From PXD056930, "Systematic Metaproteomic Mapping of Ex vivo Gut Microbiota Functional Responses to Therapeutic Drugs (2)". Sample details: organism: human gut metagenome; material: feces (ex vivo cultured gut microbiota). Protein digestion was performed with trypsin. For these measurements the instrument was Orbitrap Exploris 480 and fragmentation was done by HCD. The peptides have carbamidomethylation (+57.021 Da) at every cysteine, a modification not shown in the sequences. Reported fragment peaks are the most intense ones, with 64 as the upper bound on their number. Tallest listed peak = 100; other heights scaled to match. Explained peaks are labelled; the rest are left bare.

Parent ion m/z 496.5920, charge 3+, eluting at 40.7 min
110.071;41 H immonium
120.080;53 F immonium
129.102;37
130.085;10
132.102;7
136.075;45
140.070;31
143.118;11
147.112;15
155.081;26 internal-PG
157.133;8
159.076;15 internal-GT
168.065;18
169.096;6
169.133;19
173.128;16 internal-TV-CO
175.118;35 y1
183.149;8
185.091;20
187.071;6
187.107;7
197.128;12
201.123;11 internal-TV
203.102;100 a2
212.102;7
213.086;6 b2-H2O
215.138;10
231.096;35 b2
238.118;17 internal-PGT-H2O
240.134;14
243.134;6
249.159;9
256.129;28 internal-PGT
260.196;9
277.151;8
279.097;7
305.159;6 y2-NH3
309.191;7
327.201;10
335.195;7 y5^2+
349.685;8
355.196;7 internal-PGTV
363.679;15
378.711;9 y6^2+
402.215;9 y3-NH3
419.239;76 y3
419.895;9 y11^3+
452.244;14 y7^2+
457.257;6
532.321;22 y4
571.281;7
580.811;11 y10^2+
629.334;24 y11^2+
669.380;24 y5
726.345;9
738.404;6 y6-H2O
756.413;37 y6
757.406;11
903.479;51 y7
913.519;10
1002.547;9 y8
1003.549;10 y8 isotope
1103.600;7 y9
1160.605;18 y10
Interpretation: TEPGTVFSHLPFR (confidence 99%)
Modified residues: none; Theoretical neutral mass: 1486.7569 Da; Intensity explained: 64%; Backbone bonds with an ion: 10 of 12; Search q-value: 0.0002; Precursor neutral mass: 1486.754 Da; Residues whose order the peaks leave open: T1-E2, P11-F12